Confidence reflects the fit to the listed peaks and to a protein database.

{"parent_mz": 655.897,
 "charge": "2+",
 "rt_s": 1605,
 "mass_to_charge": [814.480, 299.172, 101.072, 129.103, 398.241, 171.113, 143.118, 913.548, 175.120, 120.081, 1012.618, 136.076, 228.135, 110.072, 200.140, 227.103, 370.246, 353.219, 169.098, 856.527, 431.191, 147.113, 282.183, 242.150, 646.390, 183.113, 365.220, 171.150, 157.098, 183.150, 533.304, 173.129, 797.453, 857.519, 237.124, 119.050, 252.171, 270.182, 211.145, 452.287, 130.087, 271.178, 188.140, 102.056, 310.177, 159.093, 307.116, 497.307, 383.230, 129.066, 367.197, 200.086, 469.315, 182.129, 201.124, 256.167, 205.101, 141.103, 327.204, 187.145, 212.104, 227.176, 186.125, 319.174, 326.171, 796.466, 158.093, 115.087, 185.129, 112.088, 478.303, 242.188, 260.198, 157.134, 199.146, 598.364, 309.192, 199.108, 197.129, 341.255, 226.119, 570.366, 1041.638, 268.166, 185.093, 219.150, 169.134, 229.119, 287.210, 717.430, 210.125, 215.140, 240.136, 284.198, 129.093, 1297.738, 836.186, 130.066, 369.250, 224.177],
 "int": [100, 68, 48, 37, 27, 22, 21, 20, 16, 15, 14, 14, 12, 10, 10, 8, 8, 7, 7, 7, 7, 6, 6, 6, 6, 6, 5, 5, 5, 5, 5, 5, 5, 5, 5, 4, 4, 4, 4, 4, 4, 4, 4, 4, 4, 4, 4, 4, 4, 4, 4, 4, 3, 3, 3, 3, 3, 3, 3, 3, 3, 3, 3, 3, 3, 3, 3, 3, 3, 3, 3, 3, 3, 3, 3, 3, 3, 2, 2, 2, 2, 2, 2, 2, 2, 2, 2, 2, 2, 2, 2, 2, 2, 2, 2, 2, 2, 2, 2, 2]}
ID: GLQVVPAITISGR
Confidence in the match: 0.99
Calculated mass: 1309.7718 Da; Share of listed intensity explained: 64%; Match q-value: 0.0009; Taxon: Nitrospira moscoviensis; Neutral mass: 1309.779 Da
What each peak is:
ion	m/z
imm. Q	101.072
imm. R-NH3	112.088
int(PA-CO)	141.103
a2+	143.118
int(AI-CO)	157.134
y1-NH3+	158.093
int(PA)	169.098
int(VP-CO)	169.134
b2+	171.113
int(VV-CO)	171.150
int(IS-CO)	173.129
y1+	175.120
int(IS-H2O)	183.113
int(AI)	185.129
int(IT-CO)	187.145
int(VP)	197.129
int(VV)	199.146
int(QV-CO)	200.140
int(IS)	201.124
int(IT)	215.140
int(QV)	228.135
int(LQ)	242.150
int(VPA)	268.166
a3+	271.178
int(PAI)	282.183
b3+	299.172
y3+	319.174
int(QVV)	327.204
a4+	370.246
int(PAIT)	383.230
b4+	398.241
a5+	469.315
b5+	497.307
y5+	533.304
y6+	646.390
y7+	717.430
y8-H2O+	796.466
y8-NH3+	797.453
y8+	814.480
y9+	913.548
y10+	1012.618

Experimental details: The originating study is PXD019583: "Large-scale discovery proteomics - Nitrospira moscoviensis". Species: Nitrospira moscoviensis. Conditions of this sample: strain: M-1; genome: NZ_CP011801.1; material: cells; medium: NOB mineral salts medium with nitrite; setting: membrane bioreactor, steady state; extract: membrane protein fraction (DDM solubilised). Peptides were produced with trypsin as the protease. Mass spectrometer: Q Exactive.